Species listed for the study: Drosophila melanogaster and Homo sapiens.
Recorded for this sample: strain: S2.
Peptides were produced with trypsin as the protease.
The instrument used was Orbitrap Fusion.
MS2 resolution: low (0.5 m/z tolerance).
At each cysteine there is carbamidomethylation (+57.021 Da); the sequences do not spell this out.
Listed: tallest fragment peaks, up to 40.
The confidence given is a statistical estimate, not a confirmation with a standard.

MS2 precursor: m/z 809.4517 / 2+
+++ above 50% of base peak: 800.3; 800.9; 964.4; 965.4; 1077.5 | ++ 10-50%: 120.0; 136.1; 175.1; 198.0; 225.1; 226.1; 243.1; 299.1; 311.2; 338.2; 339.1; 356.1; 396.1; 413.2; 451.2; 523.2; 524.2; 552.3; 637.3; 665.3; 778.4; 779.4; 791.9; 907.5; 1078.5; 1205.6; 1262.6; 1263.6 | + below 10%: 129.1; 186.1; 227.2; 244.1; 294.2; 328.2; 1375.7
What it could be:
1) QNIGQLGELITLYR (confidence 0.99)
Modified residues: none
Chemical formula: C72H120N20O22
Theoretical neutral mass: 1616.8886 Da
Mass error: +0.1 ppm
Share of listed intensity explained: 74%
Bonds covered: 11 of 13
Stretches of unproven order: Q1-N2, L12-Y13
What each peak is: {"immonium Y": 136.1, "y1": 175.1, "b2-H2O": 225.1, "b2": 243.1, "a3": 328.2, "y2 or b3-H2O": 338.2, "b3": 356.1, "b4-NH3": 396.1, "b4": 413.2, "y3": 451.2, "b5-H2O": 523.2, "b5-NH3": 524.2, "y4": 552.3, "b6-NH3": 637.3, "y5": 665.3, "y6": 778.4, "y6 isotope": 779.4, "precursor-H2O^2+": 800.3, "y7": 907.5, "y8": 964.4, "y8 isotope": 965.4, "y9": 1077.5, "y9 isotope": 1078.5, "y10": 1205.6, "y11": 1262.6, "y12": 1375.7}